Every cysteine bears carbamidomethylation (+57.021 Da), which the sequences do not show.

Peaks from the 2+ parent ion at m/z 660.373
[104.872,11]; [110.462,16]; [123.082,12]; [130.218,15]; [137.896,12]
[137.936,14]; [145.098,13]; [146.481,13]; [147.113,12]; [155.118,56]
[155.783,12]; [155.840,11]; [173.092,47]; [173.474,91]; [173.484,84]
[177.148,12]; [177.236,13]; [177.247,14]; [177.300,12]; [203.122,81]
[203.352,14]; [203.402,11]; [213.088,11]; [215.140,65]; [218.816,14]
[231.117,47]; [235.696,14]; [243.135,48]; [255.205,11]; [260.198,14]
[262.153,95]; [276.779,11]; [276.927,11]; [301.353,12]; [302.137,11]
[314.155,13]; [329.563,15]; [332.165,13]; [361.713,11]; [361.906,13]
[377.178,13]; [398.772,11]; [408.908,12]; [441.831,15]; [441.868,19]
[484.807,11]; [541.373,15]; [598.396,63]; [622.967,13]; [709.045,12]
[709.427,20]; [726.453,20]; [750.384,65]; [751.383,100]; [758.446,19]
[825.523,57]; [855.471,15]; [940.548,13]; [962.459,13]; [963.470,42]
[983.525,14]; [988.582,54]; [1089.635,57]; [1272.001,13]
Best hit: VMTYVQGPAILK
Certainty: secure
Modified residues: none
Elemental formula: C61H102N14O16S
Share of listed intensity explained: 28%
Bonds covered: 8 of 11
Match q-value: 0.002
Protein match: Ion-translocating oxidoreductase complex subunit G (rnfG, Q727R1)
Residues the ladder does not order: V1-M2, P8-I10
Matched peaks:
| m/z | ion |
|---|---|
| 147.113 | y1 |
| 203.122 | a2 |
| 231.117 | b2 |
| 260.198 | y2 |
| 314.155 | b3-H2O |
| 332.165 | b3 |
| 541.373 | y5 |
| 598.396 | y6 |
| 709.427 | y7-NH3 |
| 726.453 | y7 |
| 825.523 | y8 |
| 988.582 | y9 |
| 1089.635 | y10 |

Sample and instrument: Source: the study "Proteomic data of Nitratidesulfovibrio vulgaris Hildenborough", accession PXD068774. The sample analysed here came from Nitratidesulfovibrio vulgaris str. Hildenborough. Recorded for this sample: strain: Hildenborough DSM 644; material: whole cell pellet; treatment: no sulfamethoxazole; dose: 0 µM; medium: hydrogen, acetate, sulfate; time: day 31, late stationary phase; extract: tryptic digest of crude extract. The digest was prepared with trypsin. Which instrument and fragmentation? Orbitrap Fusion and HCD.